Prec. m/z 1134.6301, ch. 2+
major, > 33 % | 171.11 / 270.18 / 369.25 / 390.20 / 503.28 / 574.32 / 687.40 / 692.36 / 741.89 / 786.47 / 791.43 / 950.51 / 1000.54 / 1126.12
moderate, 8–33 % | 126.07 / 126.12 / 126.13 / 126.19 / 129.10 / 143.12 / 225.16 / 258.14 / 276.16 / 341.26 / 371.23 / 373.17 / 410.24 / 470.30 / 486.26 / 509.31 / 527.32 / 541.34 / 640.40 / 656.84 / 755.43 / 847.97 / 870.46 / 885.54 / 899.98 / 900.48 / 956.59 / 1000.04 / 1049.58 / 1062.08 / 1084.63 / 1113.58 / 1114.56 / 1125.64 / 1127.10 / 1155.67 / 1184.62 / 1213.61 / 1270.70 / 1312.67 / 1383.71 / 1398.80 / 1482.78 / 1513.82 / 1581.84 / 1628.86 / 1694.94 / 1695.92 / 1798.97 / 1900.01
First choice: AVVVTGLDDKDAQAVVLAINEK, 99%
Modified residues: none | Calculated monoisotopic mass: 2267.2373 Da | Intensity explained: 88% | Bonds covered: 19 of 21 | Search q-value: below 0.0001 | Source protein: 4Fe-4S ferredoxin iron-sulfur binding domain-containing protein (Celly_1857, F0RCI3) | Position in protein: 348-369 | Taxon: Cellulophaga lytica | Observed mass: 2267.246 Da
Peak assignments:
276.16 → y2
390.20 → y3
503.28 → y4
574.32 → y5
687.40 → y6
786.47 → y7
885.54 → y8
1084.63 → y10
1155.67 → y11
1270.70 → y12
1398.80 → y13
1513.82 → y14
1628.86 → y15
1798.97 → y17
899.98 → y17(2+)
1900.01 → y18
950.51 → y18(2+)
1000.04 → y19(2+)
1049.58 → y20(2+)
171.11 → b2
270.18 → b3
369.25 → b4
470.30 → b5
527.32 → b6
640.40 → b7
755.43 → b8
870.46 → b9
1113.58 → b11
1184.62 → b12
1312.67 → b13
656.84 → b13(2+)
1383.71 → b14
692.36 → b14(2+)
1482.78 → b15
741.89 → b15(2+)
1581.84 → b16
791.43 → b16(2+)
1694.94 → b17
847.97 → b17(2+)
129.10 → y1-H2O
258.14 → y2-H2O
373.17 → y3-NH3
486.26 → y4-NH3
509.31 → b6-H2O
143.12 → a2
341.26 → a4
1126.12 → parent-NH3(2+)
371.23 → int(VTGL)
900.48 → y17(2+) 13C
1000.54 → y19(2+) 13C

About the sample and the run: Organisms in this study: Cellulophaga lytica and Pseudosulfitobacter pseudonitzschiae. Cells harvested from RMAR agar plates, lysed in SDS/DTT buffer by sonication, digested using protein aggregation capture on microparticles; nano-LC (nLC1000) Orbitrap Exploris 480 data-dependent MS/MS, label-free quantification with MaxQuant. Sample details: material: cells from agar colonies; medium: RMAR agar (1.2% agar). Digestion of the proteins employed trypsin. The peptide ions were fragmented by HCD; the mass spectrometer was Orbitrap Exploris 480.